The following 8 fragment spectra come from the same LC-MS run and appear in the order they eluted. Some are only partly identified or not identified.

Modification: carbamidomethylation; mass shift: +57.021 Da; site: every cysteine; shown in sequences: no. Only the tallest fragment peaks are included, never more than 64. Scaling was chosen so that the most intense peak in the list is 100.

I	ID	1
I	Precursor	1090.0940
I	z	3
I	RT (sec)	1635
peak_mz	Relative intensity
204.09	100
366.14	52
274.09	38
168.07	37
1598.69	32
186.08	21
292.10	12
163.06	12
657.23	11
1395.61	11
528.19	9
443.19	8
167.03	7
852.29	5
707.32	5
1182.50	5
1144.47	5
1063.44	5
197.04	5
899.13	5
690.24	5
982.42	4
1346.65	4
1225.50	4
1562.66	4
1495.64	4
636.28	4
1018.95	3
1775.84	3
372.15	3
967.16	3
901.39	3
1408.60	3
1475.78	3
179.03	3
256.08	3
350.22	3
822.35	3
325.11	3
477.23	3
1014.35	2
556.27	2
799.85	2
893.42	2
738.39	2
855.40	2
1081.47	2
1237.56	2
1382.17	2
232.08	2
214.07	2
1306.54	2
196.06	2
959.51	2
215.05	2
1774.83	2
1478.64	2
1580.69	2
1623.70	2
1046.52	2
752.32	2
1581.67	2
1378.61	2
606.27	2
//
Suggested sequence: N[Glycan:HexNAc3Hex6NeuAc1]VSCLWCNTNK [good]
Chemical formula: C128H206N22O72S2
Assignments: HexNAc-2H2O oxonium 168.07, HexNAc-H2O oxonium 186.08, HexNAc oxonium 204.09, NeuAc-H2O oxonium 274.09, NeuAc oxonium 292.10, HexHexNAc oxonium 366.14, Hex2HexNAc oxonium 528.19, y(5)+ 636.28, HexHexNAcNeuAc oxonium 657.23, Y1++ 799.85, y(6)+ 822.35, Y2++ 901.39, Y3++ 982.42, Y4++ 1063.44, Y5++ 1144.47, y(9)+ 1182.50, Y0+ 1395.61, Y1+ 1598.69

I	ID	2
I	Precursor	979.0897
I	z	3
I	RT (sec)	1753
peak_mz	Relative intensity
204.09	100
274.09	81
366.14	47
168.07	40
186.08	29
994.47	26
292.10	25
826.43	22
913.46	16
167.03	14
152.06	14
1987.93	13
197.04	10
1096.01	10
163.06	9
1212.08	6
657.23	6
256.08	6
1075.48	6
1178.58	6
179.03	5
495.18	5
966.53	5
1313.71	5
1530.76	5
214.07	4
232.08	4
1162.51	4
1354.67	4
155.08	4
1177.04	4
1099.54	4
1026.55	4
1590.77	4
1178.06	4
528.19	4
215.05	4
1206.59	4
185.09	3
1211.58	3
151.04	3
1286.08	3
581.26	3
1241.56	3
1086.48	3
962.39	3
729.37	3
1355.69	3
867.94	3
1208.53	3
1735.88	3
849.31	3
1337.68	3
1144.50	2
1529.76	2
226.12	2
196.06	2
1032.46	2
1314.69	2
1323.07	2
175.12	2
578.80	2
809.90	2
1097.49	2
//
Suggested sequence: unassigned

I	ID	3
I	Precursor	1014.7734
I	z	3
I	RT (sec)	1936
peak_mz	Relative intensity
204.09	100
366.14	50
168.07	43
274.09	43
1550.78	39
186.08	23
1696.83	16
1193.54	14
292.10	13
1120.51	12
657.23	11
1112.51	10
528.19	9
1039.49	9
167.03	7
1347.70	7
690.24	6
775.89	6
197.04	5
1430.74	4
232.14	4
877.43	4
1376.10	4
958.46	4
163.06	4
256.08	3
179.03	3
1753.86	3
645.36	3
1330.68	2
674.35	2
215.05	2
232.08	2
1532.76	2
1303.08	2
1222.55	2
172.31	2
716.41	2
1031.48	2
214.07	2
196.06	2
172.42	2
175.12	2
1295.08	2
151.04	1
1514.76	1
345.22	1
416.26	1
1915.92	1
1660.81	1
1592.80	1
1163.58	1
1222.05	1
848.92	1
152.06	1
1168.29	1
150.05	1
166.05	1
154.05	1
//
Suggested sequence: ALGFEN[Glycan:HexNAc3Hex4Fuc1NeuAc1]ATQALGR [good]
Chemical formula: C123H200N22O66
Assignments: HexNAc-2H2O oxonium 168.07, y(1)+ 175.12, HexNAc-H2O oxonium 186.08, HexNAc oxonium 204.09, y(2)+ 232.14, NeuAc-H2O oxonium 274.09, NeuAc oxonium 292.10, y(3)+ 345.22, HexHexNAc oxonium 366.14, y(4)+ 416.26, Hex2HexNAc oxonium 528.19, y(6)+ 645.36, HexHexNAcNeuAc oxonium 657.23, Y0++ 674.35, y(7)+ 716.41, Y1++ 775.89, Y1+Fuc++ 848.92, Y2++ 877.43, Y3++ 958.46, Y4++ 1039.49, Y5++ 1120.51, y(11)+ 1163.58, Y0+ 1347.70, Y1+ 1550.78, Y1+Fuc+ 1696.83, Y2+ 1753.86, Y3+ 1915.92

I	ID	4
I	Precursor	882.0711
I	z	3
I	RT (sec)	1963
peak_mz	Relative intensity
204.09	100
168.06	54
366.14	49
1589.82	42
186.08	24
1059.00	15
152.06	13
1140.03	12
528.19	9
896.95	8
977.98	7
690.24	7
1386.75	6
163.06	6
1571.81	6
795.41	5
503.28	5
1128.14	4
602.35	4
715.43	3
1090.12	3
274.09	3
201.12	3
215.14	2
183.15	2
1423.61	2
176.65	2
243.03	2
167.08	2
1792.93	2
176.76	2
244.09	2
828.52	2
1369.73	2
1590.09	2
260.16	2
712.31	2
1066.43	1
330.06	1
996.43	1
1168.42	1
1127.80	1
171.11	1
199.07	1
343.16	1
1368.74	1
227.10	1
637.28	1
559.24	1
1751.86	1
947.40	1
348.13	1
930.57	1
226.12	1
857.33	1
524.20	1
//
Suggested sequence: EVN[Glycan:HexNAc3Hex4]DTLLVNELK [good]
Chemical formula: C108H182N18O57
Assignments: HexNAc-2H2O oxonium 168.06, HexNAc-H2O oxonium 186.08, a(2)+ 201.12, HexNAc oxonium 204.09, internal-TL 215.14, internal-NE 244.09, b(3)+ 343.16, HexHexNAc oxonium 366.14, y(4)+ 503.28, Hex2HexNAc oxonium 528.19, b(5)+ 559.24, y(5)+ 602.35, y(6)+ 715.43, Y1++ 795.41, y(7)+ 828.52, Y2++ 896.95, Y3++ 977.98, Y4++ 1059.00, Y5++ 1140.03, Y0+ 1386.75, Y1+ 1589.82

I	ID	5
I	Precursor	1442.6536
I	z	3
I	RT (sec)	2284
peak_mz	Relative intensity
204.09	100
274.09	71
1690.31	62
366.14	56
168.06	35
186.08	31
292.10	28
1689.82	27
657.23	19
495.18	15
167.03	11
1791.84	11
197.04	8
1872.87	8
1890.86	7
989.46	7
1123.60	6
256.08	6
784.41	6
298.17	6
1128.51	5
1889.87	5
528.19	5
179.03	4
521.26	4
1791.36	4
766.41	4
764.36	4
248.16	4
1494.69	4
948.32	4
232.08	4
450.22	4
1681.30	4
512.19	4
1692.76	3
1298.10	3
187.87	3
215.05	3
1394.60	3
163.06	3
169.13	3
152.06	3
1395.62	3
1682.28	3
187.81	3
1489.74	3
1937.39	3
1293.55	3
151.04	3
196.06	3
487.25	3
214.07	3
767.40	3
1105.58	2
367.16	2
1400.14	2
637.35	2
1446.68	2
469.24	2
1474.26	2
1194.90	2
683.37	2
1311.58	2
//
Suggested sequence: unknown

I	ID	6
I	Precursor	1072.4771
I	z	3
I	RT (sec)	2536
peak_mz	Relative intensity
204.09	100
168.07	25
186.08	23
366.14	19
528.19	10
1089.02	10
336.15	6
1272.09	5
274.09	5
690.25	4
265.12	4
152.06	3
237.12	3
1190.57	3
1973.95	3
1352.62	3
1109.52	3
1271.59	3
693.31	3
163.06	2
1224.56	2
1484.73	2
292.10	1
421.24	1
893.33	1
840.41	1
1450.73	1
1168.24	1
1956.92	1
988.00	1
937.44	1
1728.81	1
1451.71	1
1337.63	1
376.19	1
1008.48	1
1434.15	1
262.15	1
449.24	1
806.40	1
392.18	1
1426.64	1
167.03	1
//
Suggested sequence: TYAIYDLLDTAMINNSR plus an N-glycan near 1241 Da; its composition is open [good]
Assignments: HexNAc-2H2O oxonium 168.07, HexNAc-H2O oxonium 186.08, HexNAc oxonium 204.09, a(2)+ 237.12, y(2)+ 262.15, b(2)+ 265.12, b(3)+ 336.15, HexHexNAc oxonium 366.14, y(3)+ 376.19, internal-IYD 392.18, a(4)+ 421.24, b(4)+ 449.24, Hex2HexNAc oxonium 528.19, b(7)+ 840.41, Y1++ 1089.02, Y2++ 1190.57, Y3++ 1271.59, Y3++ M+1 1272.09, Y4++ 1352.62, b(13)+ 1484.73, Y0+ 1973.95

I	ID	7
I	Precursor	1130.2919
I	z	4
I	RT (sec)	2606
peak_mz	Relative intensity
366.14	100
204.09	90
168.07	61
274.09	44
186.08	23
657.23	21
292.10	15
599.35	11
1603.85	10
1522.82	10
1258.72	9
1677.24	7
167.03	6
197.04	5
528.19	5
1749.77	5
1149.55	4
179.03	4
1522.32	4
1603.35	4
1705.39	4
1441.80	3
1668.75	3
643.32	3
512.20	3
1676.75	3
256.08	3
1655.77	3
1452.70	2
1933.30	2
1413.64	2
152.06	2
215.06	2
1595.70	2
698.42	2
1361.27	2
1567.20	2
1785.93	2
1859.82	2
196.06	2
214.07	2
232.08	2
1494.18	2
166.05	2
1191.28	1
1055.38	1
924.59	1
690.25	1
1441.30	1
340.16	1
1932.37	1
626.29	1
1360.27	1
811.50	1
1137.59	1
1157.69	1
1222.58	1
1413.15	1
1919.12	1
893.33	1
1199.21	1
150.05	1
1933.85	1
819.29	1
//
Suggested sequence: VGQLQLSHNLSLVILVPQNLK plus an N-glycan near 2205 Da; its composition is open [good]
Assignments: HexNAc-2H2O oxonium 168.07, HexNAc-H2O oxonium 186.08, HexNAc oxonium 204.09, NeuAc-H2O oxonium 274.09, NeuAc oxonium 292.10, internal-PQN 340.16, HexHexNAc oxonium 366.14, Hex2HexNAc oxonium 528.19, y(5)+ 599.35, HexHexNAcNeuAc oxonium 657.23, y(6)+ 698.42, y(7)+ 811.50, y(8)+ 924.59, Y1++ 1258.72, Y2++ 1360.27, Y3++ 1441.30, Y3++ M+1 1441.80, Y4++ 1522.32, Y4++ M+1 1522.82, Y5++ 1603.35, Y5++ M+1 1603.85

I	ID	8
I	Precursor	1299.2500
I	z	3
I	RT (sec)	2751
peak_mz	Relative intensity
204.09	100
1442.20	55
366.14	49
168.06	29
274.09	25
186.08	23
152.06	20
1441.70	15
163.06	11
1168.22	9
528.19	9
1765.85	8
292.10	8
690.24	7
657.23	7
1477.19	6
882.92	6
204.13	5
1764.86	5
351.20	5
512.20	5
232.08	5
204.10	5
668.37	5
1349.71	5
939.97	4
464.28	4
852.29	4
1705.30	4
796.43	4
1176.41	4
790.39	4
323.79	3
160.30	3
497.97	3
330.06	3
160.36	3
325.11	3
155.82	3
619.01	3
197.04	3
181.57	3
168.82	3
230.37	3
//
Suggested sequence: GTEVNTTVIGENDPIDEVQGFLFGK carrying about 1216 Da of N-glycan of unsettled composition [good]
Assignments: HexNAc-2H2O oxonium 168.06, HexNAc-H2O oxonium 186.08, HexNAc oxonium 204.09, y(2)+ 204.13, y(3)+ 351.20, HexHexNAc oxonium 366.14, y(4)+ 464.28, Hex2HexNAc oxonium 528.19, y(6)+ 668.37, y(7)+ 796.43, y(16)++ 882.92, y(12)+ 1349.71, Y1++ 1441.70, Y4++ 1705.30

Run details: Cleaved with trypsin. The fragments were produced by HCD.